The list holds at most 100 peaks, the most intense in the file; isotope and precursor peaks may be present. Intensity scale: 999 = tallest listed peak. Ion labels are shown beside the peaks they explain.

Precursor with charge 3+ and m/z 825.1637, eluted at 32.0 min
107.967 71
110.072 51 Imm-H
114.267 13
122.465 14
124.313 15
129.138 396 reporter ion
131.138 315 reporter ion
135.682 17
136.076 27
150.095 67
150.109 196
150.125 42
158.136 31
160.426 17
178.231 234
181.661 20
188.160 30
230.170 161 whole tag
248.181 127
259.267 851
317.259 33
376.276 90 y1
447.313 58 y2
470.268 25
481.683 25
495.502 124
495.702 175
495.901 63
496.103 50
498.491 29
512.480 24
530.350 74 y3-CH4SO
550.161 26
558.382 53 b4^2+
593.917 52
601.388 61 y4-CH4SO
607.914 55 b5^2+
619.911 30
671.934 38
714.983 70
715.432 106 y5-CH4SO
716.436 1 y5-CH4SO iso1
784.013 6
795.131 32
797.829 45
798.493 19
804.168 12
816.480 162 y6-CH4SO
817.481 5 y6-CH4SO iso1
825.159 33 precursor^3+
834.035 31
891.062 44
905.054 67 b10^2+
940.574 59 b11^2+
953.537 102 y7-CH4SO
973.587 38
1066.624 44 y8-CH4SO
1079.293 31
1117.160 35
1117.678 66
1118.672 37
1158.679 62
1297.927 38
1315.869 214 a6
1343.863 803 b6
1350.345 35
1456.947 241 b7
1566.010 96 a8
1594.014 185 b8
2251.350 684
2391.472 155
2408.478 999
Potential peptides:
1. [TMT6plex]-K[TMT6plex]K[TMT6plex]GNVEIHTNAM[Oxidation]AK[TMT6plex], secure
Formula: C97[13C]16H193N25[15N]4O29S
Monoisotopic mass: 2472.4658 Da
Precursor error: +1.4 ppm
Backbone bonds with an ion: 9 of 13
Organism: Bacillus subtilis
Observed mass: 2472.469 Da
Residues whose order the peaks leave open: K1-N4, T9-N10

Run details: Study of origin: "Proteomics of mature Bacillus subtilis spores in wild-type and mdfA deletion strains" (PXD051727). This sample is of Bacillus subtilis PY79 origin. Sample details: strain: PY79; material: mature spores; extract: high pH reversed-phase peptide fraction; fraction: 7. enzyme=trypsin. Measured on Orbitrap Fusion.